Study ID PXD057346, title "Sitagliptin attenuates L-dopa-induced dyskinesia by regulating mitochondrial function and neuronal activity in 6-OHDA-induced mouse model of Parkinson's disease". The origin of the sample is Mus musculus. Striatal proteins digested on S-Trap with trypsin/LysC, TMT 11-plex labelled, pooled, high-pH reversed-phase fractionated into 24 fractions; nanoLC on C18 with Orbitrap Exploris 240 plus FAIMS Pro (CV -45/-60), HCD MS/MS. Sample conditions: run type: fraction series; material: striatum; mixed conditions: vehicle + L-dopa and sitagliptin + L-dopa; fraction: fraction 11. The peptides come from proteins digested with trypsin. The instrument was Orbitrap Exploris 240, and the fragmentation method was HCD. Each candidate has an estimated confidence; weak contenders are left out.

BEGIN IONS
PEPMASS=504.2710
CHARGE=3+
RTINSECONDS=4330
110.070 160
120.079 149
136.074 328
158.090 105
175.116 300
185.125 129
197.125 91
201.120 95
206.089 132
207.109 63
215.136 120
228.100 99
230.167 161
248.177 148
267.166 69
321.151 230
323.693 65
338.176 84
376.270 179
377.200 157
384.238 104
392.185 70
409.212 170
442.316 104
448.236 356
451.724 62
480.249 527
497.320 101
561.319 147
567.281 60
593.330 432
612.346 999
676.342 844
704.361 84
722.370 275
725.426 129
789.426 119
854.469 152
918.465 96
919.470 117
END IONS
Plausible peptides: {"[TMT6plex]-M[Oxidation]ALDIEIAAYR": "confident, 99%"}
Molecular formula: C64[13C]4H112N15[15N]O20S; Theoretical neutral mass: 1509.8064 Da; Mass error: -10.1 ppm; Bond coverage: 10 of 10; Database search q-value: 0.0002; Order not fixed by the main ion series: none
Peak identities: imm. Y (136.07), y1-17 (158.09), y1 (175.12), internal-AL (185.13), intact tag (230.17), y2-17 (321.15), y2 (338.18), b1 (377.20), b2-64 (384.24), y3-17 (392.19), y3 (409.21), b2 (448.24), y4 (480.25), b3-64 (497.32), b3 (561.32), y5 (593.33), b4-64 (612.35), b4 (676.34), y6-18 (704.36), y6 (722.37), b5-64 (725.43), b5 (789.43), b6-64 (854.47), b6 (918.47)